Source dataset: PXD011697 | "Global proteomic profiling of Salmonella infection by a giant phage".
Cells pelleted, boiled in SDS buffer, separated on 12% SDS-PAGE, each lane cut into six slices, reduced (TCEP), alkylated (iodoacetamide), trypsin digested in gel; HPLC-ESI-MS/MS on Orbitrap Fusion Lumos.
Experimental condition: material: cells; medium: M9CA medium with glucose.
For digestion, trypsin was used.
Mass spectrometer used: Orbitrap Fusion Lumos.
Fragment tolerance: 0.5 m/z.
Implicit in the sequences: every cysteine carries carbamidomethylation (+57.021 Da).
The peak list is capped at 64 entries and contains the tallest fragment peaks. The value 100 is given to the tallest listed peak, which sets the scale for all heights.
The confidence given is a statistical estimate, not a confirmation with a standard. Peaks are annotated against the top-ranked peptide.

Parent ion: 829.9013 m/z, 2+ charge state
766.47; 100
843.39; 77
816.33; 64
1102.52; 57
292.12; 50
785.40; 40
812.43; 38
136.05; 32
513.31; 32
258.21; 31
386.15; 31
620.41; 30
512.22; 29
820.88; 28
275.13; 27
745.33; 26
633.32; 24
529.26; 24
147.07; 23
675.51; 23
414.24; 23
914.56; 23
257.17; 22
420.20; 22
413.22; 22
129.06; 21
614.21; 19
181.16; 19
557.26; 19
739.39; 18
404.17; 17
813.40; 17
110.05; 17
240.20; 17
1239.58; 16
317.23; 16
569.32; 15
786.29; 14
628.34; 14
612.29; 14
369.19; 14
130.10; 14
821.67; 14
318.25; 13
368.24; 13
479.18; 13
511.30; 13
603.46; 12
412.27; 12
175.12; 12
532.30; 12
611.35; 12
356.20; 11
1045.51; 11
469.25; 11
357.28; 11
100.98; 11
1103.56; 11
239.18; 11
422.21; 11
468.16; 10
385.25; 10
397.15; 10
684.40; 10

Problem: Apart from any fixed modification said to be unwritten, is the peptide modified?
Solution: None.

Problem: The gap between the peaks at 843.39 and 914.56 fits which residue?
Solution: The difference is 71.17, which corresponds to alanine (A), residue mass 71.04.

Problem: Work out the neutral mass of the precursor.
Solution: It comes to 1657.788 Da, via (m/z − 1.00728) × 2.

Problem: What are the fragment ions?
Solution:
147.07,y1
404.17,y3
532.30,y4
633.32,y5
843.39,y7
422.21,y7²⁺
914.56,y8
1045.51,y9
1102.52,y10
1239.58,y11
620.41,y11²⁺
292.12,b2
420.20,b3
557.26,b4
614.21,b5
745.33,b6
816.33,b7
129.06,y1-H2O
257.17,y2-H2O
386.15,y3-H2O
529.26,a4
275.13,y2 or b2-NH3
820.88,precursor-H2O²⁺
110.05,Imm-H
1103.56,y10 M+1

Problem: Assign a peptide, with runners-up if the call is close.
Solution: YQQHGMAPLTQEQK
Match probability: 99%

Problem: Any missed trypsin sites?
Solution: No missed cleavages.